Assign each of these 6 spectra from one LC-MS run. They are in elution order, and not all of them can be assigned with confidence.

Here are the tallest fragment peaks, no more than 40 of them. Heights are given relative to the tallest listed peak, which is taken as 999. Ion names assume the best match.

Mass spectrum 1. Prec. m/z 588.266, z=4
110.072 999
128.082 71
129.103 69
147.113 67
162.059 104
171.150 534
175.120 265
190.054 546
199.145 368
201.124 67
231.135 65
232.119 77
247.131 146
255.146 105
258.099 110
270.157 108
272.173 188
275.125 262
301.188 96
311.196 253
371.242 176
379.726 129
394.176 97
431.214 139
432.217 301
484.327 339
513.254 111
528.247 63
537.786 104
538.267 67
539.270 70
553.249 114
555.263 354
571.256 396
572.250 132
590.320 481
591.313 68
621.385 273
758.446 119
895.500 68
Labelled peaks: -
Top hit: no confident match
Measured neutral mass: 2349.035 Da

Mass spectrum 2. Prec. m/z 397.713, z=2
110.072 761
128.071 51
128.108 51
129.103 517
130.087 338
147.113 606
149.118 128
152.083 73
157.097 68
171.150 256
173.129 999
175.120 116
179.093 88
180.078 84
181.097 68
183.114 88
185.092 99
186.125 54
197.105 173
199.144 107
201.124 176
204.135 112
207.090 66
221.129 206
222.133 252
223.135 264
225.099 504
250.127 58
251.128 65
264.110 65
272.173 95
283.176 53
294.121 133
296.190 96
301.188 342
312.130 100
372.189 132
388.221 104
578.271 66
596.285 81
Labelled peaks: -
Top hit: no peptide assigned
Measured neutral mass: 793.411 Da

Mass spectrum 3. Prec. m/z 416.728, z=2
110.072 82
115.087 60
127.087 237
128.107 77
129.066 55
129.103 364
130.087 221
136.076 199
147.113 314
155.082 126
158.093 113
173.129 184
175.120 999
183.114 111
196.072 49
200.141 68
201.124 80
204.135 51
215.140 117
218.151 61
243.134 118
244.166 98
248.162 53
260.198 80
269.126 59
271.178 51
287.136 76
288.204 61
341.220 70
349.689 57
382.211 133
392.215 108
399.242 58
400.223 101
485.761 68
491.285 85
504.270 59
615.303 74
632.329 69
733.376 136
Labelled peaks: y1 (147.113) | y2 (260.198) | y4 (504.270) | y5 (632.329) | y6 (733.376) | b2 (201.124) | y1-H2O (129.103) | y1-NH3 (130.087) | y5-NH3 (615.303) | b2-H2O (183.114) | a2 (173.129)
Top hit: VTQDELK
Probability correct: 95%
Runners-up: none
Calculated monoisotopic mass: 831.4338 Da
Backbone bonds with an ion: 5 of 6
Protein: Nucleolin (NCL, P19338)
Measured neutral mass: 831.441 Da

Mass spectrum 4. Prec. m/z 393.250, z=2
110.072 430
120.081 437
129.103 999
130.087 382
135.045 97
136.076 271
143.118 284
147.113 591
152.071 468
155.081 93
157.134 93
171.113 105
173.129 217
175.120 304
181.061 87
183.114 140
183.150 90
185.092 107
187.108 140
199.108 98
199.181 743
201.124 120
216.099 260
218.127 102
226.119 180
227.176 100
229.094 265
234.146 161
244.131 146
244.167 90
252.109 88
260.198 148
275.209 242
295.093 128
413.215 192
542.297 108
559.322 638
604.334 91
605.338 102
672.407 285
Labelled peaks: y1 (147.113) | y2 (260.198) | y5 (559.322) | y6 (672.407) | b2 (227.176) | y1-H2O (129.103) | y1-NH3 (130.087) | y5-NH3 (542.297) | a2 (199.181) | INNA internal (413.215)
Top hit: LINNAIK
Probability correct: 60%
Runners-up: none
Measured neutral mass: 784.485 Da

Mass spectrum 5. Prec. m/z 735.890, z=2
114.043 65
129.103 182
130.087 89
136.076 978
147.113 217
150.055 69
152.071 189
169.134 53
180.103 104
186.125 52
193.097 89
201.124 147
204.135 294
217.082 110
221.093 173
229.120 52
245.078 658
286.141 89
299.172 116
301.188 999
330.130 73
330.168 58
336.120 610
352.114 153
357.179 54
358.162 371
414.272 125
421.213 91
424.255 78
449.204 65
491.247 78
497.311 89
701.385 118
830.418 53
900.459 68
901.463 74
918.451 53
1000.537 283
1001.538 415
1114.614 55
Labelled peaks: y1 (147.113) | y4 (491.247) | y6 (701.385) | y9 (1000.537) | b2 (245.078) | b3 (358.162) | y1-H2O (129.103) | y1-NH3 (130.087) | a2 (217.082) | a3 (330.168)
Top hit: DEILPTTPISEQK
Probability correct: 90%
Runners-up: none
Calculated monoisotopic mass: 1469.7613 Da
Backbone bonds with an ion: 6 of 12
Protein: Small ribosomal subunit protein uS3 (RPS3, P23396)
Measured neutral mass: 1469.765 Da

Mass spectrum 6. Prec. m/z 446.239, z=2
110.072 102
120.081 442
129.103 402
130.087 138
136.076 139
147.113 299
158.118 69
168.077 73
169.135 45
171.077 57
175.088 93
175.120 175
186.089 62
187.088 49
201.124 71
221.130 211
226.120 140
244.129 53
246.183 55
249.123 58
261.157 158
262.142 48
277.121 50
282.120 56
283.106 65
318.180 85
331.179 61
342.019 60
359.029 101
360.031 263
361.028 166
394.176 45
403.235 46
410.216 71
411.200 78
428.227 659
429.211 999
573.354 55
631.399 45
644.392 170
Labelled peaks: -
Top hit: no peptide assigned
Measured neutral mass: 890.463 Da

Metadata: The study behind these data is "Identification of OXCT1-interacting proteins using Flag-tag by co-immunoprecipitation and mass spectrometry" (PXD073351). Organism: Homo sapiens. Conditions of this sample: strain: Huh7; material: cells; extract: Flag immunoprecipitate, in-gel trypsin digest. Protein cleavage by trypsin. Measured on Q Exactive HF-X (HCD).